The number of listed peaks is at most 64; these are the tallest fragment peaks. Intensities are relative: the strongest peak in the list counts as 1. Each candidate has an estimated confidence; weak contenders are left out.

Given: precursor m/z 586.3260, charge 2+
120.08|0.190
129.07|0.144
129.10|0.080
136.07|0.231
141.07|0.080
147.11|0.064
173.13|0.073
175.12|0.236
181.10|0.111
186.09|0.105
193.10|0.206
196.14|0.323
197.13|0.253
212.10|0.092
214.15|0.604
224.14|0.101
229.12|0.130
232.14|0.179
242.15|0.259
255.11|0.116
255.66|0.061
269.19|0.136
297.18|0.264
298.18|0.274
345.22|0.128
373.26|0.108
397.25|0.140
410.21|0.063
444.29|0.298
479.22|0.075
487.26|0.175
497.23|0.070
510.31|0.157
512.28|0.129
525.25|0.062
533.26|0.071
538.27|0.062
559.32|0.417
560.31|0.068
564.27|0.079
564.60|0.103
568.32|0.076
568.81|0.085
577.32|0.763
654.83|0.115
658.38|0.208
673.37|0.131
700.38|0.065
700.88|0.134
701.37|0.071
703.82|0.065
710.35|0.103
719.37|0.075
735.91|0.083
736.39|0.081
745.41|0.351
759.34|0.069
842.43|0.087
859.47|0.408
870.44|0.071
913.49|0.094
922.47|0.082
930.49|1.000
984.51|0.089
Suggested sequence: QIANSVDVIGR
Est. probability: 99%
Formula: C49H86N16O17; Monoisotopic mass: 1170.6357 Da; Intensity explained: 50%; Bonds covered: 9 of 10; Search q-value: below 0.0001; Protein match: Leucine-Rich Repeat protein (lrr-1, Q19988); Organism: Caenorhabditis elegans
Peaks accounted for:
* 175.12 = y1+
* 186.09 = internal-AN
* 214.15 = a2+
* 224.14 = b2-H2O+
* 232.14 = y2+
* 242.15 = b2+
* 345.22 = y3+
* 410.21 = b4-NH3+
* 444.29 = y4+
* 497.23 = b5-NH3+
* 559.32 = y5+
* 577.32 = parent-H2O++
* 658.38 = y6+
* 710.35 = b7-H2O+
* 745.41 = y7+
* 842.43 = y8-NH3+
* 859.47 = y8+
* 930.49 = y9+

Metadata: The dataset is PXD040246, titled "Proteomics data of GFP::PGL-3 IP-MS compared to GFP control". Organism of origin: Caenorhabditis elegans. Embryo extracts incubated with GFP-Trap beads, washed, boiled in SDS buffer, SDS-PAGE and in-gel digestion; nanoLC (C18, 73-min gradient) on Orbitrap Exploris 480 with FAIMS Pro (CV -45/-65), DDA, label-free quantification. Experimental condition: material: embryos; treatment: heat stress (26 °C); extract: GFP-Trap immunoprecipitation. The protease used was trypsin. MS instrument: Orbitrap Exploris 480 | fragmentation: HCD.